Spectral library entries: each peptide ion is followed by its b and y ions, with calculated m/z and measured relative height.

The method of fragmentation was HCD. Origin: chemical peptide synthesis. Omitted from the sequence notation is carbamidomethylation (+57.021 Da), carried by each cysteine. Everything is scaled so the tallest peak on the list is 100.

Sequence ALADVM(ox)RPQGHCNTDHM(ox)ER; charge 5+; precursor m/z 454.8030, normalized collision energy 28
pic 175.119 intensité 7 y1, pic 185.128 intensité 46 b2, pic 256.166 intensité 2 b3, pic 294.632 intensité 13 y4++, pic 304.162 intensité 4 y2, pic 387.202 intensité 4 b7++,
pic 398.201 intensité 2 b11+++, pic 451.197 intensité 10 y3, pic 499.870 intensité 7 y12+++, pic 539.706 intensité 16 y8++, pic 551.904 intensité 17 y13+++, pic 588.256 intensité 13 y4,
pic 600.916 intensité 68 y14+++, pic 607.270 intensité 7 b16+++, pic 608.235 intensité 8 y9++, pic 633.938 intensité 84 y15+++, pic 636.746 intensité 6 y10++, pic 672.281 intensité 100 y16+++,
pic 695.960 intensité 26 y17+++, pic 703.283 intensité 5 y5, pic 749.302 intensité 8 y12++, pic 804.331 intensité 3 y6, pic 918.373 intensité 3 y7

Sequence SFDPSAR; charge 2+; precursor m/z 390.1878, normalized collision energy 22
pic 175.119 intensité 2 y1, pic 215.624 intensité 8 y4++, pic 235.108 intensité 28 b2, pic 246.156 intensité 1 y2, pic 273.138 intensité 3 y5++, pic 333.188 intensité 3 y3,
pic 346.672 intensité 1 y6++, pic 350.135 intensité 18 b3, pic 430.241 intensité 100 y4, pic 545.268 intensité 70 y5, pic 692.336 intensité 2 y6

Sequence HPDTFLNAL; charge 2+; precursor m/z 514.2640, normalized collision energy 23
pic 132.102 intensité 36 y1, pic 203.139 intensité 36 y2, pic 317.182 intensité 8 y3, pic 356.177 intensité 20 b6++, pic 413.198 intensité 38 b7++, pic 448.717 intensité 36 b8++,
pic 451.194 intensité 3 b4, pic 598.262 intensité 42 b5, pic 711.346 intensité 55 b6, pic 825.389 intensité 100 b7, pic 896.426 intensité 48 b8

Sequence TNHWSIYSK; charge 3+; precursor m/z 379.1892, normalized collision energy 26
pic 147.113 intensité 53 y1, pic 199.108 intensité 10 y3++, pic 216.098 intensité 2 b2, pic 234.145 intensité 61 y2, pic 255.650 intensité 4 y4++, pic 353.157 intensité 16 b3,
pic 397.208 intensité 100 y3, pic 460.735 intensité 15 y7++, pic 510.292 intensité 16 y4, pic 517.756 intensité 27 y8++, pic 539.236 intensité 7 b4, pic 597.324 intensité 17 y5,
pic 626.268 intensité 34 b5, pic 783.404 intensité 21 y6

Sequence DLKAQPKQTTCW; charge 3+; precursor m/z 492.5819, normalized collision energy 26
pic 205.097 intensité 81 y1, pic 229.118 intensité 7 b2, pic 278.658 intensité 1 b5++, pic 357.213 intensité 5 b3, pic 365.128 intensité 27 y2, pic 428.250 intensité 14 b4,
pic 455.261 intensité 5 b8++, pic 460.718 intensité 1 y7++, pic 466.175 intensité 1 y3, pic 505.785 intensité 7 b9++, pic 556.309 intensité 100 b5, pic 624.314 intensité 2 y10++,
pic 636.324 intensité 18 b11++, pic 653.362 intensité 4 b6, pic 781.457 intensité 2 b7, pic 909.515 intensité 1 b8, pic 920.429 intensité 1 y7, pic 1010.563 intensité 1 b9,
pic 1111.611 intensité 1 b10

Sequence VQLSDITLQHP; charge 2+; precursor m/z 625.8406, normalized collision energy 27
pic 116.071 intensité 3 y1, pic 228.134 intensité 100 b2, pic 253.130 intensité 14 y2, pic 341.218 intensité 17 b3, pic 381.188 intensité 6 y3, pic 428.250 intensité 1 b4,
pic 494.272 intensité 7 y4, pic 512.277 intensité 5 y9++, pic 543.277 intensité 4 b5, pic 568.309 intensité 1 b10++, pic 576.306 intensité 7 y10++, pic 595.320 intensité 20 y5,
pic 656.361 intensité 3 b6, pic 708.404 intensité 12 y6, pic 757.409 intensité 1 b7, pic 823.431 intensité 12 y7, pic 910.463 intensité 48 y8, pic 1023.547 intensité 92 y9

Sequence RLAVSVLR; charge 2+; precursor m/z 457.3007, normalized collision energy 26
pic 175.119 intensité 100 y1, pic 270.192 intensité 4 b2, pic 288.203 intensité 3 y2, pic 341.230 intensité 2 b3, pic 370.245 intensité 4 b7++, pic 440.298 intensité 8 b4,
pic 474.303 intensité 8 y4, pic 527.330 intensité 15 b5, pic 573.372 intensité 8 y5, pic 626.398 intensité 61 b6, pic 644.409 intensité 28 y6, pic 739.482 intensité 71 b7,
pic 757.493 intensité 46 y7

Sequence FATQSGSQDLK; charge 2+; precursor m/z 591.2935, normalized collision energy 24
pic 147.113 intensité 21 y1, pic 219.113 intensité 66 b2, pic 260.197 intensité 27 y2, pic 320.160 intensité 25 b3, pic 375.224 intensité 9 y3, pic 431.717 intensité 7 y8++,
pic 448.219 intensité 8 b4, pic 482.241 intensité 83 y9++, pic 517.759 intensité 9 y10++, pic 535.251 intensité 11 b5, pic 590.314 intensité 10 y5, pic 647.336 intensité 41 y6,
pic 734.368 intensité 100 y7, pic 862.427 intensité 38 y8, pic 922.390 intensité 11 b9, pic 963.474 intensité 67 y9, pic 1034.511 intensité 16 y10, pic 1035.474 intensité 9 b10

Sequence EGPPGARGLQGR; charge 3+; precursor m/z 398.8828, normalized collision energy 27
pic 175.119 intensité 1 y1, pic 187.071 intensité 1 b2, pic 232.140 intensité 1 y2, pic 284.124 intensité 1 b3, pic 343.706 intensité 1 y6++, pic 360.199 intensité 2 y3,
pic 379.225 intensité 3 y7++, pic 407.736 intensité 55 y8++, pic 418.225 intensité 1 b9++, pic 456.262 intensité 100 y9++, pic 473.283 intensité 1 y4, pic 504.789 intensité 11 y10++,
pic 530.305 intensité 2 y5, pic 533.299 intensité 5 y11++

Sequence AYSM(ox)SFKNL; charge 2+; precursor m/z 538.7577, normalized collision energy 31
pic 132.102 intensité 23 y1, pic 235.108 intensité 58 b2, pic 246.145 intensité 24 y2, pic 261.158 intensité 2 y4++, pic 322.140 intensité 18 b3, pic 374.240 intensité 45 y3,
pic 378.191 intensité 5 y6++, pic 421.707 intensité 13 y7++, pic 469.175 intensité 18 b4, pic 503.239 intensité 5 y8++, pic 521.308 intensité 17 y4, pic 556.207 intensité 3 b5,
pic 608.340 intensité 53 y5, pic 703.276 intensité 8 b6, pic 755.376 intensité 22 y6, pic 831.371 intensité 5 b7, pic 842.408 intensité 100 y7, pic 945.413 intensité 12 b8,
pic 1005.471 intensité 6 y8

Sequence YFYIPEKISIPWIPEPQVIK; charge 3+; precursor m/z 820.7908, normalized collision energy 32
pic 147.113 intensité 2 y1, pic 260.197 intensité 2 y2, pic 311.139 intensité 33 b2, pic 359.265 intensité 2 y3, pic 405.740 intensité 15 y7++, pic 462.282 intensité 3 y8++,
pic 474.202 intensité 28 b3, pic 555.321 intensité 5 y9++, pic 584.377 intensité 41 y5, pic 587.286 intensité 4 b4, pic 603.848 intensité 5 y10++, pic 684.339 intensité 1 b5,
pic 713.419 intensité 3 y6, pic 769.408 intensité 1 b12++, pic 810.472 intensité 100 y7, pic 923.556 intensité 13 y8, pic 937.543 intensité 3 y16++, pic 1054.561 intensité 3 b8,
pic 1075.617 intensité 1 y18++, pic 1109.635 intensité 4 y9, pic 1141.593 intensité 5 b9, pic 1206.688 intensité 19 y10, pic 1254.677 intensité 8 b10, pic 1319.772 intensité 1 y11,
pic 1537.809 intensité 1 b12